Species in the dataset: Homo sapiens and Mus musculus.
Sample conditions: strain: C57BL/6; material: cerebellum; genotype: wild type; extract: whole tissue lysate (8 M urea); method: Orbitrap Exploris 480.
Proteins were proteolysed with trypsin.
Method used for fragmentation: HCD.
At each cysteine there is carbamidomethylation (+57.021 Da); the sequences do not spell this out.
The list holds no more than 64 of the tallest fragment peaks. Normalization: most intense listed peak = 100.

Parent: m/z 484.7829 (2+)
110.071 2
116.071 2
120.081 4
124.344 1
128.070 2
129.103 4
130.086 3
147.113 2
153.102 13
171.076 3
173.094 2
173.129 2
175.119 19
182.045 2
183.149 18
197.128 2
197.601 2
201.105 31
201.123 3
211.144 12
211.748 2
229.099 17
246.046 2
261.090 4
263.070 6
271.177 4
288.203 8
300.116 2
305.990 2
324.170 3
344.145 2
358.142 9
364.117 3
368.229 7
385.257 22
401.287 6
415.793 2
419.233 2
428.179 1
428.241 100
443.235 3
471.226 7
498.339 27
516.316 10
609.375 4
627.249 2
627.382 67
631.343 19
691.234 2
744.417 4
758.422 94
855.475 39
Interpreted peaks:
* 175.119 = y1+
* 288.203 = y2+
* 385.257 = y3+
* 498.339 = y4+
* 261.090 = b2+
* 358.142 = b3+
* 471.226 = b4+
* 271.177 = y2-NH3+
* 368.229 = y3-NH3+
* 443.235 = a4+
Match: [+42.0106]-M[+15.9949]APLLPIR, probability 99%
PTMs: acetylation on the N-terminus and oxidation on M1
Formula: C44H77N11O11S
Bonds covered: 6 of 7
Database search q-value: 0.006
Species: Homo sapiens
Residues whose order the peaks leave open: M1-A2